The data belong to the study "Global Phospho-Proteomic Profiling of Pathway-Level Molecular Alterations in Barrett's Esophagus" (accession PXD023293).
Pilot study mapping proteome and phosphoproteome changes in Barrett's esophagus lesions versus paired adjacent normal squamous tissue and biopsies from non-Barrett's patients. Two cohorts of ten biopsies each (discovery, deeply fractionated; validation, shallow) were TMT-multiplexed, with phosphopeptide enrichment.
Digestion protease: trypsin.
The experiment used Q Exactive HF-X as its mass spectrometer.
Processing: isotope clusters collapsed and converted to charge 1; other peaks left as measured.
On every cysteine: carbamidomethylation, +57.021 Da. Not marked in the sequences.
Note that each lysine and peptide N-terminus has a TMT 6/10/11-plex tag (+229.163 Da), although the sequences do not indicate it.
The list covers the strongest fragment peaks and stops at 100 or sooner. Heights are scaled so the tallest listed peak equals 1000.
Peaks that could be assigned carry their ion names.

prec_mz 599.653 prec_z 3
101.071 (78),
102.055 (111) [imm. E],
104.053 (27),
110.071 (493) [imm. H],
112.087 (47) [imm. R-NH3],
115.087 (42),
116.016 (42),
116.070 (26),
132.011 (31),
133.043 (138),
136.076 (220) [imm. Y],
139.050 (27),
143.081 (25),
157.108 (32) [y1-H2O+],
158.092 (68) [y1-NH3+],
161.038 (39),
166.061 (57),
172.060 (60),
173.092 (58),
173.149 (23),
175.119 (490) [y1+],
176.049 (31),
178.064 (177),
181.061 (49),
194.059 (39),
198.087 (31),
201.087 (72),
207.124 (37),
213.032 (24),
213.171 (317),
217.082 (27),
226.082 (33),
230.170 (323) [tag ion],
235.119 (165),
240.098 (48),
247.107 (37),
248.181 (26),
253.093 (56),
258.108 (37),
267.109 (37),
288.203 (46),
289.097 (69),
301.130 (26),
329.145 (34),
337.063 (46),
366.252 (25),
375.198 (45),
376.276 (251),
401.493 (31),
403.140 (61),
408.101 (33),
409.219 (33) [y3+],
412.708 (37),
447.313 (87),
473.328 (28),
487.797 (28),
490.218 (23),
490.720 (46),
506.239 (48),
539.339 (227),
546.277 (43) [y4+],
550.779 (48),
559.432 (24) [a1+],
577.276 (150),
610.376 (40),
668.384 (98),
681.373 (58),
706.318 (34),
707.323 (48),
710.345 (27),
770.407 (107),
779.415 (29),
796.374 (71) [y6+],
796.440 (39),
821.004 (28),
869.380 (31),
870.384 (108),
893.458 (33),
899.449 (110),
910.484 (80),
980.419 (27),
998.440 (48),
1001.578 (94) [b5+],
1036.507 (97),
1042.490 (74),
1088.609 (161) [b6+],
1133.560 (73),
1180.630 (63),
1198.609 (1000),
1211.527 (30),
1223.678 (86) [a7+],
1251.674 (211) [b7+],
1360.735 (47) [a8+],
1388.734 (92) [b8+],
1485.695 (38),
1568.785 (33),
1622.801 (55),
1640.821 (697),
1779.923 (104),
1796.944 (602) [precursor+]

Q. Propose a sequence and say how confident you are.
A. KGNNESYHYAR, secure

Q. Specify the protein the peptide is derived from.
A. 1,4-alpha-glucan-branching enzyme (GBE1, Q04446), residues 554 to 564.